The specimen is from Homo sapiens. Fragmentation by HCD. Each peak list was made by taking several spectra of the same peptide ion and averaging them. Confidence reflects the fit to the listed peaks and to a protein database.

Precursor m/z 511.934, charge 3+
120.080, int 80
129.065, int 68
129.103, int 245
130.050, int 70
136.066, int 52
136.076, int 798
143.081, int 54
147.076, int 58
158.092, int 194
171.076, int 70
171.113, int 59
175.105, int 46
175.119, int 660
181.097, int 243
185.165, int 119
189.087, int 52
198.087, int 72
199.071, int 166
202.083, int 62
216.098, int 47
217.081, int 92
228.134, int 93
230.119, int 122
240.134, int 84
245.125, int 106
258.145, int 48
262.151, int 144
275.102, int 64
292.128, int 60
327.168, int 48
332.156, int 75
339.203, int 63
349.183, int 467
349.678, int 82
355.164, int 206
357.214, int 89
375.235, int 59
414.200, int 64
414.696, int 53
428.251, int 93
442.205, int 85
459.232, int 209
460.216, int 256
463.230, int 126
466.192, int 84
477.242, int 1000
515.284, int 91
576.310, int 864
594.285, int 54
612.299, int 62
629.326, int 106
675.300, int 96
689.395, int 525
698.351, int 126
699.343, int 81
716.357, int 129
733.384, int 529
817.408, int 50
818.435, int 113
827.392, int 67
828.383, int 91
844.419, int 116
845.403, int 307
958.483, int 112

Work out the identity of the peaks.
| m/z | ion |
|---|---|
| 158.09 | y1-NH3 |
| 171.11 | VA internal |
| 175.12 | y1 |
| 189.09 | SE-CO internal |
| 198.09 | QS-H2O internal |
| 199.07 | SE-H2O internal |
| 202.08 | SN internal |
| 216.10 | QS internal |
| 217.08 | SE internal |
| 228.13 | VQ internal |
| 230.12 | y4-H2O²⁺ |
| 240.13 | b2-H2O |
| 245.13 | y2-NH3 |
| 258.15 | b2 |
| 262.15 | y2 |
| 332.16 | y3-NH3 |
| 339.20 | b3-H2O |
| 349.18 | y3 |
| 349.68 | b7-H2O²⁺ |
| 357.21 | b3 |
| 414.20 | b8-H2O²⁺ |
| 414.70 | b8-H2O²⁺ iso1 |
| 428.25 | b4 |
| 459.23 | y4-H2O |
| 460.22 | y4-NH3 |
| 477.24 | y4 |
| 515.28 | b5 |
| 576.31 | y5 |
| 612.30 | b6-NH3 |
| 629.33 | b6 |
| 689.40 | y6 |
| 698.35 | b7-H2O |
| 699.34 | b7-H2O iso1 |
| 716.36 | b7 |
| 817.41 | a8 |
| 818.44 | y7 |
| 827.39 | b8-H2O |
| 845.40 | b8 |
| 958.48 | b9 |

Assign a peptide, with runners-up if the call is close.
* KEVASNSELVQSSR - 99%

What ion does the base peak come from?
Assignment for m/z 477.242: y4, i.e. the last 4 residues (QSSR), charge 1+.